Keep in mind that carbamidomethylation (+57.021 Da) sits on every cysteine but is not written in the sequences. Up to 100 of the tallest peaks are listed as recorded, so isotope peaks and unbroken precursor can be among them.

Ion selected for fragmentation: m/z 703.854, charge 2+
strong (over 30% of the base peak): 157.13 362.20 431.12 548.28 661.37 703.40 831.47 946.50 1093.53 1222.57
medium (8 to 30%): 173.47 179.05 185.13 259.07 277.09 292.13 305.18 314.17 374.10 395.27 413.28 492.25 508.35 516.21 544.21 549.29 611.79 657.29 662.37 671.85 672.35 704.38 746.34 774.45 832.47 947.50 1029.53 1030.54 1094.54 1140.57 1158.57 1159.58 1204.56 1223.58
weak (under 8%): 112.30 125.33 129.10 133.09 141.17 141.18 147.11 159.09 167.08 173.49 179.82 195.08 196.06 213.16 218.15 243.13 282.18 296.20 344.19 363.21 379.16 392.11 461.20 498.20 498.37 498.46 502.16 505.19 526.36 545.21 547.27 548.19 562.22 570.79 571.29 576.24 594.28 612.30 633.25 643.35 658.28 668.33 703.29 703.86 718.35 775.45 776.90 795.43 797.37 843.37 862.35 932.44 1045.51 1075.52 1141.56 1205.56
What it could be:
#1 AIEM(+15.99)DGLLWGSAK | 99%
Mods: oxidation on M4 | Calculated mass: 1405.6912 Da | Explained intensity: 71% | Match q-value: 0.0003 | Protein: Translation elongation factor EF-1 beta subunit (tef5, B6K2M6) | Location: 155-167 | Protein's organism: Schizosaccharomyces japonicus | Observed mass: 1405.693 Da | Residues whose order the peaks leave open: none
Fragment matches:
147.11: y1
218.15: y2
305.18: y3
362.20: y4
548.28: y5
661.37: y6
774.45: y7
831.47: y8
946.50: y9
1093.53: y10
547.27: y10^2
1222.57: y11
611.79: y11^2
668.33: y12^2
185.13: b2
314.17: b3
461.20: b4
576.24: b5
633.25: b6
746.34: b7
1045.51: b9
129.10: y1-H2O
344.19: y4-H2O
643.35: y6-H2O
1029.53: y10-CH4SO
1075.52: y10-H2O
1158.57: y11-CH4SO
1204.56: y11-H2O
795.43: b8-CH4SO
157.13: a2
671.85: parent-CH4SO^2
703.86: parent^2
243.13: internal IE
259.07: internal EM(+15.99)-H2O
277.09: internal EM(+15.99)
374.10: internal EM(+15.99)D-H2O
392.11: internal EM(+15.99)D
159.09: W immonium
363.21: y4 M+1
549.29: y5 M+1
612.30: y11^2 M+1
662.37: y6 M+1
672.35: parent-CH4SO^2 M+1
775.45: y7 M+1
832.47: y8 M+1
947.50: y9 M+1
1030.54: y10-CH4SO M+1
1094.54: y10 M+1
1159.58: y11-CH4SO M+1
1205.56: y11-H2O M+1
1223.58: y11 M+1

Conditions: Taxonomy: Schizosaccharomyces japonicus. Recorded for this sample: material: vegetative cells; genotype: Pab2-TurboID fusion; treatment: bait: Pab2-TurboID proximity labeling; extract: streptavidin enrichment of biotinylated proteins. Protease: trypsin. Acquisition details: instrument Orbitrap Fusion, fragmentation HCD.